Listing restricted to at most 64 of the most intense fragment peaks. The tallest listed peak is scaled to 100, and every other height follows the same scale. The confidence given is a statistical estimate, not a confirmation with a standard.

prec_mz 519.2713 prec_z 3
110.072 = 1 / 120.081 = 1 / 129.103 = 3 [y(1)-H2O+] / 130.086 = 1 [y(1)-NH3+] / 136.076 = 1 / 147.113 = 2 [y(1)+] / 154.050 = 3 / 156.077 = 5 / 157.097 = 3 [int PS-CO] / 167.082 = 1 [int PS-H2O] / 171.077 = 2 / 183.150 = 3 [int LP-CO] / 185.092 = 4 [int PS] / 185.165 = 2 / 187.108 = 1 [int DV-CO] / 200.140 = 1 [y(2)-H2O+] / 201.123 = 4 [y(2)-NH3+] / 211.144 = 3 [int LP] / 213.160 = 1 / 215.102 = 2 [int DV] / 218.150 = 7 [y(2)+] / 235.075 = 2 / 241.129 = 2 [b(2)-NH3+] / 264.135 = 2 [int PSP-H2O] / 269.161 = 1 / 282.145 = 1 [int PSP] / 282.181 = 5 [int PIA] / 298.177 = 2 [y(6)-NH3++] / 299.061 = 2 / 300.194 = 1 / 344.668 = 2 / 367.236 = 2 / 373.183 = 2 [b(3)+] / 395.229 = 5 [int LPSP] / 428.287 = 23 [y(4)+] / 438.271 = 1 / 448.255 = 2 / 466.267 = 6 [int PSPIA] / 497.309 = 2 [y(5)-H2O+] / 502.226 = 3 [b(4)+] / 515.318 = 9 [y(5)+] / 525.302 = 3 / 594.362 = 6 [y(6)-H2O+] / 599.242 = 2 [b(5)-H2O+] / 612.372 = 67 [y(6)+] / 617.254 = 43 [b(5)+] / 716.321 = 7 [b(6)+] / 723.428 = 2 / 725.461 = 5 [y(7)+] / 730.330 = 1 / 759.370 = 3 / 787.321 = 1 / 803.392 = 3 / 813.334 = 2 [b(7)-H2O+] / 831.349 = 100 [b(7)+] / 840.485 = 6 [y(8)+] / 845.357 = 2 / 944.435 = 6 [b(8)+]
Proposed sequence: TRDEDVDLPSPIAK 0.99
Mods: none | Precursor error: +2.0 ppm | Share of listed intensity explained: 88% | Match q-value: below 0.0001 | Taxon: Sordaria macrospora | Observed mass: 1554.792 Da

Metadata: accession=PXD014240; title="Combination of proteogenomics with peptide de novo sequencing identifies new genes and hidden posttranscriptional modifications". Sample source (organism): Sordaria macrospora. The sample: strain: R19027 (wild type); genotype: wild type; genome: PRJNA391581; material: mycelium; time: 7 days; medium: BMM liquid medium; method: trypsin digestion, pH 8. Digestion of the proteins employed trypsin.